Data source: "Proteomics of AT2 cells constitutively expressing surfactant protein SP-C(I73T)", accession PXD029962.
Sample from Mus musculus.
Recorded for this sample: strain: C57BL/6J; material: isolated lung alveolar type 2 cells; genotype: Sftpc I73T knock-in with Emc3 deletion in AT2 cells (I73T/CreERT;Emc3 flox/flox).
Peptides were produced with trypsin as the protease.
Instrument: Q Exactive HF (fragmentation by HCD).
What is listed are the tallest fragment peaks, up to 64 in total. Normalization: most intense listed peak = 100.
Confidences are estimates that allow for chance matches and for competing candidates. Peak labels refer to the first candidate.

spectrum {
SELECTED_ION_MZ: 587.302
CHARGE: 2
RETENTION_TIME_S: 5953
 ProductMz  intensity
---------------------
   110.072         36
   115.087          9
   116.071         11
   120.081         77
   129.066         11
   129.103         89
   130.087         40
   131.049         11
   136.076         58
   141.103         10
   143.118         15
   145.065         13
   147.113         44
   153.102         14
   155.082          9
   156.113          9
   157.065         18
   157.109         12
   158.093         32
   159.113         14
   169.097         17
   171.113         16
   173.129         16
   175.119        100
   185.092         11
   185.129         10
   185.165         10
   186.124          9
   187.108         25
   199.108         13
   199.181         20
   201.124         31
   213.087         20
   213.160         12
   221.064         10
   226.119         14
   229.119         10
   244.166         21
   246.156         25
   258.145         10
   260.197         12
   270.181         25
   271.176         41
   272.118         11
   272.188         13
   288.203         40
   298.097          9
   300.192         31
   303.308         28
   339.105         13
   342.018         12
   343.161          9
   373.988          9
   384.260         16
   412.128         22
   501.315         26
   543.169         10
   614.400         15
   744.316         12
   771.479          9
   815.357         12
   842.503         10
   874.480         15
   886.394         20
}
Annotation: 157.109 [y1-H2O], 158.093 [y1-NH3], 175.119 [y1], 271.176 [y2-NH3], 272.118 [a2], 288.203 [y2], 412.128 [b3-NH3], 501.315 [y5], 543.169 [b4-NH3], 614.400 [y6], 744.316 [b6], 815.357 [b7], 874.480 [y8], 886.394 [b8]
Suggested sequence: C(pyrocam)REMLAAALR - 0.40
Measured neutral mass: 1172.589 Da